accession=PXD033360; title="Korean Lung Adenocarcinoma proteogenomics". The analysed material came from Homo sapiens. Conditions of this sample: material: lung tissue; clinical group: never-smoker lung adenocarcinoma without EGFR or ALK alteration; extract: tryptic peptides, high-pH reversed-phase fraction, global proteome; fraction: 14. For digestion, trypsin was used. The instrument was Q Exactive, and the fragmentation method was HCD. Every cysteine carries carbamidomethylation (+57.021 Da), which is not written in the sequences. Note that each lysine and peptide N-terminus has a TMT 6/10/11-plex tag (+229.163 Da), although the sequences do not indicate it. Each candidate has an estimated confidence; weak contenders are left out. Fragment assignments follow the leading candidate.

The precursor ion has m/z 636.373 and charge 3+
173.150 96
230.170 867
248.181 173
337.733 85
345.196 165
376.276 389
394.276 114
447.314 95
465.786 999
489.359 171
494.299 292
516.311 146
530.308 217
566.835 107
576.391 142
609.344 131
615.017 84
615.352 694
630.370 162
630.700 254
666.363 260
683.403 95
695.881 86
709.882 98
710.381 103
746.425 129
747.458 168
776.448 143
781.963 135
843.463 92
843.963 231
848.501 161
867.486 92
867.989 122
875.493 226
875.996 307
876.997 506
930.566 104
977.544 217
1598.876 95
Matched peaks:
376.276,y1
489.359,y2
576.391,y3
747.458,y5
848.501,y6
977.544,y7
781.963,y10²⁺
345.196,b1
930.566,b4
465.786,b4²⁺
530.308,b5²⁺
609.344,b7²⁺
666.363,b8²⁺
709.882,b9²⁺
630.370,p-H2O³⁺
630.700,p-NH3³⁺
230.170,tag ion
710.381,b9²⁺ M+1
Rank 1: DKLDETGNSLK
Confidence: secure
Modifications: only the fixed ones; Chemical formula: C74[13C]12H146N17[15N]3O27; Matched intensity: 54%; Backbone bonds with an ion: 8 of 10